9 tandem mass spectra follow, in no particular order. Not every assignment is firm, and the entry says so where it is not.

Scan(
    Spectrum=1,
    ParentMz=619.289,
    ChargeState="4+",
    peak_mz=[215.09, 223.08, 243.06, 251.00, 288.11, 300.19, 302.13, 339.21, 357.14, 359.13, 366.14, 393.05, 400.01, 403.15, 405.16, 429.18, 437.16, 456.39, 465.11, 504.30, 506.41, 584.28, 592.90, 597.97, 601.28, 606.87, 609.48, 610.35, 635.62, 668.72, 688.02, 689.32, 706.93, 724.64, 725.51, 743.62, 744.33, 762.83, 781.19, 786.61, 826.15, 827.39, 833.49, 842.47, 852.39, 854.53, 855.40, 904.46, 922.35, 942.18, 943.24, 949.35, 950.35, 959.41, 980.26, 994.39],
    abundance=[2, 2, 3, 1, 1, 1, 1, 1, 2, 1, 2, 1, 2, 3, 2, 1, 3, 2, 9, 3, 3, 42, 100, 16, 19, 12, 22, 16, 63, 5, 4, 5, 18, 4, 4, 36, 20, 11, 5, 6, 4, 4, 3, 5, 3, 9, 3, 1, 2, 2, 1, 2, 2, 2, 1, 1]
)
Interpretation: DE[Carbamidomethyl]MAAAEEKVGKNEQGEPEDLK (prob. 0.10) / [Carbamidomethyl]-DEMAAAEEKVGKNEQGEPEDLK (prob. 0.05) / D[Carbamidomethyl]EMAAAEEKVGKNEQGEPEDLK (prob. 0.05) / DEM[Carbamidomethyl]AAAEEKVGKNEQGEPEDLK (prob. 0.05)
Positional isomers that this scan does not fully resolve.
Fragment ions, assuming the first:
mz,ion
584.28,y5-NH3
601.28,y5
706.93,b13-H2O^2

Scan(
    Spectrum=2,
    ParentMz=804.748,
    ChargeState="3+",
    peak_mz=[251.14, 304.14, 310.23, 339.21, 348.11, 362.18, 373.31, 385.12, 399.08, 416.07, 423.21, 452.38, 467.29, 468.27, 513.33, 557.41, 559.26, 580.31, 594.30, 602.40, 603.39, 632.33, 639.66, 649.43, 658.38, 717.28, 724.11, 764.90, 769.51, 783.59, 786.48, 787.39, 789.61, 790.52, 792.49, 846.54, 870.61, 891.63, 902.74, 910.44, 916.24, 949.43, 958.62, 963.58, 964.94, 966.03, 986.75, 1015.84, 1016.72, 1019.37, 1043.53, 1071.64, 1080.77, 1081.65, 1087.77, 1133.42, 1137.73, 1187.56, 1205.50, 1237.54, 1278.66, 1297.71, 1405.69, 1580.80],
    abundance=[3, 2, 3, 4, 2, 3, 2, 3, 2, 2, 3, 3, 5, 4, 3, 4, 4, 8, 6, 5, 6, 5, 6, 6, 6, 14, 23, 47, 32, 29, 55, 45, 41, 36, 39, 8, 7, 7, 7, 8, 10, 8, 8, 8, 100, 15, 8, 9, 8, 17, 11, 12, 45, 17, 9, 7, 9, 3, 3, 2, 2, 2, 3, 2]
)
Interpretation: HIEVQILGDQYGN[Deamidated]ILHLYER selected as M+1 (prob. 0.60) / HIEVQ[Deamidated]ILGDQYGNILHLYER selected as M+1 (prob. 0.25)
Protein's organism: Homo sapiens
Fragment ions, assuming the first:
mz,ion
251.14,b2
304.14,y2
362.18,b3-H2O
467.29,y3
580.31,y4
717.28,y5
789.61,y13^2
846.54,y14^2
916.24,b16^2
1080.77,y18^2
1133.42,b10
1137.73,y19^2

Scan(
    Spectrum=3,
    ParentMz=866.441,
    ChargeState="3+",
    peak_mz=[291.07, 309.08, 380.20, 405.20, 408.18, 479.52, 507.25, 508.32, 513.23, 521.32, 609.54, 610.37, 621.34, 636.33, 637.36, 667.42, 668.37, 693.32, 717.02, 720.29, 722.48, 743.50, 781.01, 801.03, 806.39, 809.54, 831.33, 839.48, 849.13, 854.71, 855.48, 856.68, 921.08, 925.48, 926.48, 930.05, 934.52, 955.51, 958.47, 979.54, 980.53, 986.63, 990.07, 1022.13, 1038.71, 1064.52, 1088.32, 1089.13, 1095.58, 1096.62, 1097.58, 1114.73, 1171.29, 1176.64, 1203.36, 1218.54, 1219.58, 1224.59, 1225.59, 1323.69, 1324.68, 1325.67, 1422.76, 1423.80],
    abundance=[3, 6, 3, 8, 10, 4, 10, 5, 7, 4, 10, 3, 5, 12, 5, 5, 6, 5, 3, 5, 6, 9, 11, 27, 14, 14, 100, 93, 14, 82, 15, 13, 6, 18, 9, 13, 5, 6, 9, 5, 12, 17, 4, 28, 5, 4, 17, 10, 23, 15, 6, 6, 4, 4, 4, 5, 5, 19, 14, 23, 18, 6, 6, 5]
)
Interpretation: QQIK[Carbamidomethyl]ALEEPAVDM[Oxidation]LHTVTDMVR (prob. 0.85) / [Carbamidomethyl]-QQIKALEEPAVDM[Oxidation]LHTVTDMVR (prob. 0.05)
Positional isomers that this scan does not fully resolve.
Molecular formula: C110H185N31O37S2
Explained intensity: 21%
Protein's organism: Homo sapiens
Fragment ions, assuming the first:
mz,ion
405.20,y3
621.34,y5
667.42,y11^2
717.02,y12^2
720.29,y6
722.48,b6-NH3
743.50,y19^3 or y13-H2O^2
801.03,y14^2
921.08,y16-H2O^2
930.05,y16^2
958.47,y8
979.54,b8-H2O
986.63,y17^2
1022.13,y18^2
1088.32,b19-H2O^2
1114.73,y19^2
1171.29,y20^2
1218.54,y10

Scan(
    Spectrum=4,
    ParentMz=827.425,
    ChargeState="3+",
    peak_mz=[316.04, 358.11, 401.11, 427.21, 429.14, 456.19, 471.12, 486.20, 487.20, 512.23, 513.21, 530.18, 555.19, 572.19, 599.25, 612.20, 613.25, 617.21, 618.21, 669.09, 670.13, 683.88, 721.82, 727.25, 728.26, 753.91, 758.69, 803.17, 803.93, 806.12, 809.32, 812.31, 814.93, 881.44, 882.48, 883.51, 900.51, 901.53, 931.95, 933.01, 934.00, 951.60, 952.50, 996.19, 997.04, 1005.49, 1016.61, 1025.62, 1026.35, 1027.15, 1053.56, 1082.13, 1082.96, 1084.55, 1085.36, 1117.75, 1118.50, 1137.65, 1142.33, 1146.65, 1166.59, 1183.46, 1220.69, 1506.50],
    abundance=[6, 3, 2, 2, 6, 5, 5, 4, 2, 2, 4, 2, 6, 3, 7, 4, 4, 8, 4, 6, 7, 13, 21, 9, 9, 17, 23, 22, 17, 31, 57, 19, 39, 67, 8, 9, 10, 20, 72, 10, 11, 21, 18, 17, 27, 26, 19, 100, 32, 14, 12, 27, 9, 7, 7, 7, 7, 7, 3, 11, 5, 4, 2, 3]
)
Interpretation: none found

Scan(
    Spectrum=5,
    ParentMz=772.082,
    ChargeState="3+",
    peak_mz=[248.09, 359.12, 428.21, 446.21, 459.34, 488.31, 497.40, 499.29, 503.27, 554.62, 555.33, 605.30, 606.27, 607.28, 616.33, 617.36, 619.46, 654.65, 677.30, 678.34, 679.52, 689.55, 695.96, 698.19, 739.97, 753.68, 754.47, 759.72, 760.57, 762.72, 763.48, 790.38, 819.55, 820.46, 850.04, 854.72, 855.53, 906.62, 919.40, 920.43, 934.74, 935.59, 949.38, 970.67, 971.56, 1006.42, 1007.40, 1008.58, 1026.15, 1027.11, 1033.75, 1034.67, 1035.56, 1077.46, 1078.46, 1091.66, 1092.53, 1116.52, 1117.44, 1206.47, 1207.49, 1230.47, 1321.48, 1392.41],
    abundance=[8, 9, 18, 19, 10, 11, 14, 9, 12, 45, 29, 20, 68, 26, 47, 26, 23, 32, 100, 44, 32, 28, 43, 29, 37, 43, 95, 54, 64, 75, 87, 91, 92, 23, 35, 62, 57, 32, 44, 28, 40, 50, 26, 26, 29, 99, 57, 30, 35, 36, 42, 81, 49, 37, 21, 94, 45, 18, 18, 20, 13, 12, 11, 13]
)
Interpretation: K[Label:2H(4)]LQELSSK[Label:2H(4)]ADEASELAC[Carbamidomethyl]PTPK[Label:2H(4)] (prob. 0.99)
Molecular formula: C97H152[2H]12N26O36S
Explained intensity: 54%
Protein's organism: Homo sapiens
Fragment ions:
mz,ion
248.09,y2
428.21,y4-H2O
446.21,y4
497.40,b9^2
503.27,b4
554.62,b10^2
606.27,y5
607.28,y5 M+1
616.33,b5
619.46,b11^2
654.65,b12^2
677.30,y6
678.34,y6 M+1
689.55,b13-H2O^2 or b19^3
698.19,b13^2
762.72,y14^2 or b14^2
790.38,y7 or b7
819.55,b15^2
850.04,y16^2
854.72,b16^2
906.62,y17^2
919.40,y8
920.43,y8 M+1
934.74,b17^2
1006.42,y9
1007.40,y9 M+1
1077.46,y10
1078.46,y10 M+1
1091.66,y20^2
1206.47,y11
1207.49,y11 M+1
1321.48,y12

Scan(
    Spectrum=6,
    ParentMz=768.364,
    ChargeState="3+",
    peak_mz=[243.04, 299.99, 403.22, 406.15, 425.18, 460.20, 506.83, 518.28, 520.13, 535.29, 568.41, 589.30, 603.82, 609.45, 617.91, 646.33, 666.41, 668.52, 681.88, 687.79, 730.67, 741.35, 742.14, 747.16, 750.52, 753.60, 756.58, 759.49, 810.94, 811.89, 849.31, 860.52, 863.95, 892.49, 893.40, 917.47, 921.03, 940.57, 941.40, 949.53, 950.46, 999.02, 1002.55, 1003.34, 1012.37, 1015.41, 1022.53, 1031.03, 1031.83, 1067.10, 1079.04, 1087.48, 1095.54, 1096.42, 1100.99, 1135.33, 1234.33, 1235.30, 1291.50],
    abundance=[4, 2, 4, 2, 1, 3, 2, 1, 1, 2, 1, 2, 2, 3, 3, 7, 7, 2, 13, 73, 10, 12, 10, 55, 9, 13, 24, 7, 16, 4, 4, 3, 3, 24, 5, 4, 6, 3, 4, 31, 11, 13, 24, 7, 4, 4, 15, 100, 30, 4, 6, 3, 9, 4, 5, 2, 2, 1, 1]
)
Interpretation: unassigned

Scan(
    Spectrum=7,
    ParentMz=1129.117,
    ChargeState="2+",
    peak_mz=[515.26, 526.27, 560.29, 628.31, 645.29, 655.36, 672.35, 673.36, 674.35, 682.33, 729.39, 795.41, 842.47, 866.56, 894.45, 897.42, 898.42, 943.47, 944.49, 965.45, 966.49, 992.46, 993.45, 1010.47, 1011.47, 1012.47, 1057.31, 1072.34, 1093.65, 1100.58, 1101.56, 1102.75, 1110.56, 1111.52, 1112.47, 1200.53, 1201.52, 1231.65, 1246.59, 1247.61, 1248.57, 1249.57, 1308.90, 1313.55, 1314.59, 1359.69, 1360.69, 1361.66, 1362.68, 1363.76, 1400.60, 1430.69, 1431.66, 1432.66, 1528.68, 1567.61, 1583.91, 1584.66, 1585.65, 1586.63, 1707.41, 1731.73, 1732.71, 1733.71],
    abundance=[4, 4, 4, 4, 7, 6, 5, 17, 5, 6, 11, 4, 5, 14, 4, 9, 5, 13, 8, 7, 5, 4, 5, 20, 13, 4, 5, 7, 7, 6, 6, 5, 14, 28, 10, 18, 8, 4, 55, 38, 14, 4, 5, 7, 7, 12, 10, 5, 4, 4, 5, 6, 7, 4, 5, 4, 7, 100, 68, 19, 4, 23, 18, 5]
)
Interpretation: LGELLFPSSLAGETLGSFSGLR[Label:13C(6)] (prob. 0.90)
Molecular formula: C96[13C]6H163N25O32
Explained intensity: 52%
Protein's organism: Homo sapiens
Fragment ions:
mz,ion
526.27,b5
645.29,a6
672.35,y6
673.36,b6
674.35,b6 M+1
729.39,y7
842.47,y8
866.56,y17^2
943.47,y9
1100.58,a11
1110.56,b11-H2O
1111.52,y11-H2O
1112.47,y11-H2O M+1
1200.53,y12
1201.52,y12 M+1
1313.55,y13
1400.60,y14
1528.68,b15
1584.66,y16
1585.65,y16 M+1
1731.73,y17
1732.71,y17 M+1

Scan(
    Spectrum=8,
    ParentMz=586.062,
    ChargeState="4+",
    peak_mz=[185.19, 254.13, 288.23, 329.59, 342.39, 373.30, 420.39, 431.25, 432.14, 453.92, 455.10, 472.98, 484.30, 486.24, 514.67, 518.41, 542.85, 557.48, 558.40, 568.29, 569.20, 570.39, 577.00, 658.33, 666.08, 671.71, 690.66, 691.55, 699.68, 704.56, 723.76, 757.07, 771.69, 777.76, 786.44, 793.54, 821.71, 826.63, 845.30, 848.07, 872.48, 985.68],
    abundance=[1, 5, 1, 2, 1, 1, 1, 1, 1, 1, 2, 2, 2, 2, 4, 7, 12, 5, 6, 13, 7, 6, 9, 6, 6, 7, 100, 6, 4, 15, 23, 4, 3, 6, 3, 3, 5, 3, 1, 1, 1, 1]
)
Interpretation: [Carbamidomethyl]-ATVPC[Carbamidomethyl]LAEKLTSELITHIC[Carbamidomethyl]K (prob. 0.25) / ATVPC[Carbamidomethyl]LAEK[Carbamidomethyl]LTSELITHIC[Carbamidomethyl]K (prob. 0.15) / ATVPC[Carbamidomethyl]LAE[Carbamidomethyl]KLTSELITHIC[Carbamidomethyl]K (prob. 0.10) / ATVPC[Carbamidomethyl]LAEKLTSE[Carbamidomethyl]LITHIC[Carbamidomethyl]K (prob. 0.05)
Positional isomers that this scan does not fully resolve.
Fragment ions, assuming the first:
mz,ion
514.67,b9^2
557.48,y4
568.29,b5-H2O
699.68,b6
771.69,y6

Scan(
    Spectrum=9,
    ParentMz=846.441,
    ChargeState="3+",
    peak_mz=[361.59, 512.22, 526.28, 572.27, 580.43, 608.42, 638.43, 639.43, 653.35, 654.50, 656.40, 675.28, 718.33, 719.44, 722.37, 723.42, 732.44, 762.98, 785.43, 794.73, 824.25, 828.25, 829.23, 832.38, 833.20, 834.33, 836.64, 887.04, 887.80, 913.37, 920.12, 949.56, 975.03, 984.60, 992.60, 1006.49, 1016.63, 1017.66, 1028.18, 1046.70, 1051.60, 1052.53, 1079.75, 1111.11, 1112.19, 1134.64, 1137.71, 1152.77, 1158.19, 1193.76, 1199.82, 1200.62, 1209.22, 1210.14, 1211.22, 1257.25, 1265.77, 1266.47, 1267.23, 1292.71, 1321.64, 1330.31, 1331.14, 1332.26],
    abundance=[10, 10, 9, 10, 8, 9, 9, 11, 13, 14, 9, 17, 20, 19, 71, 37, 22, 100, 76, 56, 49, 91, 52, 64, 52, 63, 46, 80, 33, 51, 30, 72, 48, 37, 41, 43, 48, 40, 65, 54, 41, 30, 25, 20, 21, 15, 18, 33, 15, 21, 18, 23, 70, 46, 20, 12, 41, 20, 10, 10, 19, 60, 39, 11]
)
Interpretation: LANQLLTDLVDDNYFYLFDLK[Label:2H(4)] (prob. 0.85)
Molecular formula: C119H173[2H]4N25O36
Explained intensity: 12%
Protein's organism: Homo sapiens
Fragment ions:
mz,ion
512.22,a5
526.28,y4
639.43,y5
653.35,b6
656.40,b12^2
794.73,b14^2
949.56,y7
1006.49,b17^2
1111.11,y18-H2O^2
1137.71,b19^2

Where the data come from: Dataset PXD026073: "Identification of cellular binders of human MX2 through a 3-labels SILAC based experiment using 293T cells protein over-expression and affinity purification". organism=Homo sapiens. Protein cleavage by trypsin. Run on LTQ Orbitrap Velos. The fragment scans are low resolution (about ±0.5 m/z).